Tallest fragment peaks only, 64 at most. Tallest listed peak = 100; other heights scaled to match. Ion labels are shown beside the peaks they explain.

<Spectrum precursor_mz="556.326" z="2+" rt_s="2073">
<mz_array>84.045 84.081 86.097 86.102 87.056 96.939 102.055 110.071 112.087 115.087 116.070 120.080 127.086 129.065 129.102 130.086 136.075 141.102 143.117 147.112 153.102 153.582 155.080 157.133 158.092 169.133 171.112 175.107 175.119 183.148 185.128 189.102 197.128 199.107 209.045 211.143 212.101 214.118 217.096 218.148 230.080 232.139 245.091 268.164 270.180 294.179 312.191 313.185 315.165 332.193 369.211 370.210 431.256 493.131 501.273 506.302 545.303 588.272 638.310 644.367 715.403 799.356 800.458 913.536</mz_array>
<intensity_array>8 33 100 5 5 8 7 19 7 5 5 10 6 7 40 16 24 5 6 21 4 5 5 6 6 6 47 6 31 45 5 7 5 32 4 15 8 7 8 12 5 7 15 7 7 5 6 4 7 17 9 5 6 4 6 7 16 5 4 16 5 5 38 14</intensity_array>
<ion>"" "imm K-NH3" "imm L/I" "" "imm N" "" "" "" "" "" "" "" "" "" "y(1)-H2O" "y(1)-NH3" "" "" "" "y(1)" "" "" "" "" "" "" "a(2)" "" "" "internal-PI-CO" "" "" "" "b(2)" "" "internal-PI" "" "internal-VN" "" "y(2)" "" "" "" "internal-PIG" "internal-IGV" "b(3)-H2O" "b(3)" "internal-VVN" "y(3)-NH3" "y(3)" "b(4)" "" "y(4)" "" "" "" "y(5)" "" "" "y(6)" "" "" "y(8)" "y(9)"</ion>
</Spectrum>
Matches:
- TPIGVVNVNAK [0.99]
Calculated mass: 1110.6397 Da; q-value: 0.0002; Protein's organism: Nitrospira moscoviensis; Observed mass: 1110.637 Da; Residues whose order the peaks leave open: T1-P2

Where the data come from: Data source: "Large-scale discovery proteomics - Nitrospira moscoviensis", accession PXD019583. The sample material stems from Nitrospira moscoviensis. Sample conditions: run type: fraction series; strain: M-1; genome: NZ_CP011801.1; material: cells; medium: NOB mineral salts medium with nitrite; setting: membrane bioreactor, steady state; extract: soluble protein fraction, high pH reversed-phase fractionated; fraction: high pH fraction 3. The protein sample was treated with trypsin for digestion. MS/MS acquired on Q Exactive.